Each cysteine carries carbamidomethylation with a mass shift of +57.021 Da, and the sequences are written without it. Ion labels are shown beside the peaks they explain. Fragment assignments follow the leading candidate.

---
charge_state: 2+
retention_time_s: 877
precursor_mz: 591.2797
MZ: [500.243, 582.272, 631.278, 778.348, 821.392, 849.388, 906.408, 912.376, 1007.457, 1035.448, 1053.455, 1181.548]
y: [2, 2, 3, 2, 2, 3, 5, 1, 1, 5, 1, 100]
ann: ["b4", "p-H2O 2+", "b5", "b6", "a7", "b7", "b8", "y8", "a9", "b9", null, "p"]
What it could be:
1) LRDDMFAGEK - 0.99
Mods: none
Elemental formula: C50H80N14O17S
Monoisotopic mass: 1180.5547 Da
Precursor error: -8.3 ppm
Share of listed intensity explained: 99%
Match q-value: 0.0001
Protein match: Glucose-6-phosphate isomerase (PDIGIT_LOCUS10794, A0A9W4UKJ0)
Residues: 85-94
Protein's organism: Periconia digitata
Measured neutral mass: 1180.545 Da
Order taken from the database: L1-R2

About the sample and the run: The sample material stems from Periconia digitata. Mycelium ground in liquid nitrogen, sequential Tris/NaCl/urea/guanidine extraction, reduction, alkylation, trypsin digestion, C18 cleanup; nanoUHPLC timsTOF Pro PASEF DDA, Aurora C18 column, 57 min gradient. Sample conditions: strain: Y3 (CNCM I-4278); material: mycelium. Digestion was done with trypsin. MS/MS acquired on timsTOF Pro.